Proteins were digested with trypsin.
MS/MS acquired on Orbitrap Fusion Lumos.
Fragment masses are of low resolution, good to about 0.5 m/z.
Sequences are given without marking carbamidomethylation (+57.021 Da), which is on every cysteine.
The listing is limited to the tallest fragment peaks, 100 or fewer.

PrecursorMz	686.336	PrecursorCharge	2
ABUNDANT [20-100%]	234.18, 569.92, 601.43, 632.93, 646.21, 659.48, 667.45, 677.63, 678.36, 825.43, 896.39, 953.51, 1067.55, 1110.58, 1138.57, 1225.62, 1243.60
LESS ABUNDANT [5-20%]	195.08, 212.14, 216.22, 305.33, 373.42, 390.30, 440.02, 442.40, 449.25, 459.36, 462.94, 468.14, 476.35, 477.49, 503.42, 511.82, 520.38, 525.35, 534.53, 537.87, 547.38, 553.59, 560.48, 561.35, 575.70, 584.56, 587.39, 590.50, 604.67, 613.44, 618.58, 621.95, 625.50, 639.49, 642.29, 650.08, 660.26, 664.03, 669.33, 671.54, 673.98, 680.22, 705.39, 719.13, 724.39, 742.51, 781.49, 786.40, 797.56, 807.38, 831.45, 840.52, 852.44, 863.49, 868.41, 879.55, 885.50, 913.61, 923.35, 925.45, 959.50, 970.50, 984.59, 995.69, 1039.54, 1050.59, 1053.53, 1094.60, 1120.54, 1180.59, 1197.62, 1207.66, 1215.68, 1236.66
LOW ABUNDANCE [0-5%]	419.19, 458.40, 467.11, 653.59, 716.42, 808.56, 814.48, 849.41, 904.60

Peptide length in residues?
13 residues.

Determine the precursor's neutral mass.
Result 1370.657 Da; calc: (m/z − 1.00728) × 2.

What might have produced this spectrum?
RYEAFGTAGNASK
Certainty: confident, 99%

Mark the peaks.
234.18: y2+ +SK, 305.33: y3+ +A, 419.19: y4+ +N, 476.35: y5+ +G, 547.38: y6+ +A, 705.39: y8+ +GT, 852.44: y9+ +F, 1215.68: y12+ +YEA, 449.25: b3+ +RYE, 520.38: b4+ +A, 667.45: b5+ +F, 724.39: b6+ +G, 825.43: b7+ +T, 896.39: b8+ +A, 953.51: b9+ +G, 1067.55: b10+ +N, 1138.57: b11+ +A, 569.92: b11++, 1225.62: b12+ +S, 216.22: y2-H2O+, 807.38: b7-H2O+, 1050.59: b10-NH3+, 1120.54: b11-H2O+, 1207.66: b12-H2O+, 925.45: a9+, 1039.54: a10+, 1197.62: y12-H2O+ or a12+, 677.63: precursor-H2O++, 808.56: b7-H2O+ iso1